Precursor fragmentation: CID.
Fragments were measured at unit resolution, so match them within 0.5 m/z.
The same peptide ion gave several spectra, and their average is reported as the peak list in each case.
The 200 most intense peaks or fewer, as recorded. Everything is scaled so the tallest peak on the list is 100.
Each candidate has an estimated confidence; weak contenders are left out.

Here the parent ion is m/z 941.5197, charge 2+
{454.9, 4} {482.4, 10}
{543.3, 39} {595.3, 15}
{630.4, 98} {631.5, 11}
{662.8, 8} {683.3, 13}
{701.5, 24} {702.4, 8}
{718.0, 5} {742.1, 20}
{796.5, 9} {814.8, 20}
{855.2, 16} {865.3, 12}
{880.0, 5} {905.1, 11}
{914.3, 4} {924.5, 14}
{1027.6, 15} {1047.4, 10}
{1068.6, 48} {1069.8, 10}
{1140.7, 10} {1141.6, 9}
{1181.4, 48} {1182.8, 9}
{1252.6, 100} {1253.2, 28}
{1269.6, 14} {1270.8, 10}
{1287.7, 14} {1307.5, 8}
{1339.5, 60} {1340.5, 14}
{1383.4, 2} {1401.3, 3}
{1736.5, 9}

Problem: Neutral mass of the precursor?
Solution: M = (m/z − 1.00728) × 2 = 1881.025 Da.

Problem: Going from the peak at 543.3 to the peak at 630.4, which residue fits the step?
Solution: The observed gap, 87.1, agrees with the residue mass of serine (S), 87.0.

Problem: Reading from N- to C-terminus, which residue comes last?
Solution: The residue is lysine (K).

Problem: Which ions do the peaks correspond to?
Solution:
ion	m/z
y5	543.3
y6 +S	630.4
y7 +A	701.5
y10 +NVI	1027.6
y11 +L	1140.7
y12 +F	1287.7
b4	482.4
b5 +I	595.3
b6 +F	742.1
b7 +L	855.2
b9 +NV	1068.6
b10 +I	1181.4
b11 +A	1252.6
b12 +S	1339.5
y7-H2O	683.3
y8-H2O	796.5
y12-H2O	1269.6
y6 iso1	631.5
y7 iso1	702.4
y11 iso1	1141.6
b12 iso1	1340.5

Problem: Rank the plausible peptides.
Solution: Q[Gln->pyro-Glu]EQIIFLNVIASPEGLK [very strong]

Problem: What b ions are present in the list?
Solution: b4, b5, b6, b7, b9, b10, b11 and b12.

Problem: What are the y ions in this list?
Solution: y5, y6, y7, y10, y11 and y12.

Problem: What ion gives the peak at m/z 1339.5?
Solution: The peak at m/z 1339.5 is assigned to b12, which represents the first 12 residues (QEQIIFLNVIAS), charge 1+.

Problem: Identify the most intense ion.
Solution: m/z 1252.6, ion b11, the first 11 residues (QEQIIFLNVIA), charge 1+.